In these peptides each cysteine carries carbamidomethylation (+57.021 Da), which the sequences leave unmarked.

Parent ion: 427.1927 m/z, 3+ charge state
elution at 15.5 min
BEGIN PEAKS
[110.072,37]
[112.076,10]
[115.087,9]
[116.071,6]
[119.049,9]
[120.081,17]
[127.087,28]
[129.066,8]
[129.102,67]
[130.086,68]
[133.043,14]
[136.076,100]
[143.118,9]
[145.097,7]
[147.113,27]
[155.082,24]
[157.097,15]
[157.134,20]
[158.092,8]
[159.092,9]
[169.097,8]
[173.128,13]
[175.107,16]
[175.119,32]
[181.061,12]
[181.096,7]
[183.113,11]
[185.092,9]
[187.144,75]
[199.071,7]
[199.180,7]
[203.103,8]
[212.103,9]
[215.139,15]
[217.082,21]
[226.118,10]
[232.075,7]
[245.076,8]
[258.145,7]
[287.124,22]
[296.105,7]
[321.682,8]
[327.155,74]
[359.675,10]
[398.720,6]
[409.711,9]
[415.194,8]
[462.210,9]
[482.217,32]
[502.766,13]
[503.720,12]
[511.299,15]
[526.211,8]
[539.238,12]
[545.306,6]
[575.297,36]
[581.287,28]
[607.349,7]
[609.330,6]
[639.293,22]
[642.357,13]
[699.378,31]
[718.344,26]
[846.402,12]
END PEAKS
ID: TTACQHVFCR [0.99]
Precursor mass error: -2.7 ppm
Cleavages seen: 7 of 9
Species: Homo sapiens
Measured neutral mass: 1278.556 Da
Order not fixed by the main ion series: F8-C9
Fragment annotation: 110.072 (H immonium); 120.081 (F immonium); 133.043 (C(cam) immonium); 158.092 (y1-NH3); 175.107 (a2); 175.119 (y1); 185.092 (b2-H2O); 203.103 (b2); 359.675 (y5 2+); 415.194 (y6-NH3 2+); 482.217 (y3); 503.720 (y7 2+); 539.238 (y8 2+); 581.287 (y4); 718.344 (y5); 846.402 (y6)

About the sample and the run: The sample under study is from Homo sapiens. The sample: strain: HEK293T; material: cells; genotype: overexpression of Flag-CaMKK2; treatment: pull-down with bait Flag-CaMKK2; extract: anti-Flag immunoprecipitate. The digest was prepared with trypsin. MS/MS on Q Exactive, fragmentation by HCD.